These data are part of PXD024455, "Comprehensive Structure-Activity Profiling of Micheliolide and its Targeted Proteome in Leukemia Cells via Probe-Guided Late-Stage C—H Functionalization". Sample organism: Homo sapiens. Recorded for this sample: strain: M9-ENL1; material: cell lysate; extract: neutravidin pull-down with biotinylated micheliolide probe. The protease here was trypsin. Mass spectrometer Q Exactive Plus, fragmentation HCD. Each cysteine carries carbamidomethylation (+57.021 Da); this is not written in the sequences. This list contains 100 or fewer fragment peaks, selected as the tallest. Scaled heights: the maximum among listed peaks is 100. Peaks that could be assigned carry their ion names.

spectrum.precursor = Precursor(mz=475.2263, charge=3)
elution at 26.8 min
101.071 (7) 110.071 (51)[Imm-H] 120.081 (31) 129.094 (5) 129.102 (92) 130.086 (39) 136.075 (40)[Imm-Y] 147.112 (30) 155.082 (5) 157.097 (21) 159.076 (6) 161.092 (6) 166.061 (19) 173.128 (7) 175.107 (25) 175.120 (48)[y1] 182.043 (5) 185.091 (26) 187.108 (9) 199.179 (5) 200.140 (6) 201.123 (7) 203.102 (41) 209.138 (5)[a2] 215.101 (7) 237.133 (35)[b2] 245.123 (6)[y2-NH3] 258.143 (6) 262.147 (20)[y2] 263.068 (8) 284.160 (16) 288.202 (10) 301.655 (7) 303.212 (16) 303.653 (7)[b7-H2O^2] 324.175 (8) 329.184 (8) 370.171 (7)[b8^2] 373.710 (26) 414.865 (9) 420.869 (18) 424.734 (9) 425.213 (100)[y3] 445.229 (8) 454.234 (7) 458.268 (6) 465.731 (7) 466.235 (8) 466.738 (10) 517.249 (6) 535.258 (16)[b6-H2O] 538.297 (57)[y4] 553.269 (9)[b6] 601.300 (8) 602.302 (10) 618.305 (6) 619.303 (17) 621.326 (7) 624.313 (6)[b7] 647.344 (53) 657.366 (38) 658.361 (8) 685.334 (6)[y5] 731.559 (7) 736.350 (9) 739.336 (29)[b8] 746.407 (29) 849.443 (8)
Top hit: VHGGTTADM(ox)IYSR
Certainty: 99%
Chemical formula: C59H94N18O21S | Calculated monoisotopic mass: 1422.6562 Da | Precursor mass error: +0.6 ppm | Intensity explained: 36% | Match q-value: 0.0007 | From protein: E3 ubiquitin-protein ligase RNF213 (RNF213, Q63HN8) | Organism: Homo sapiens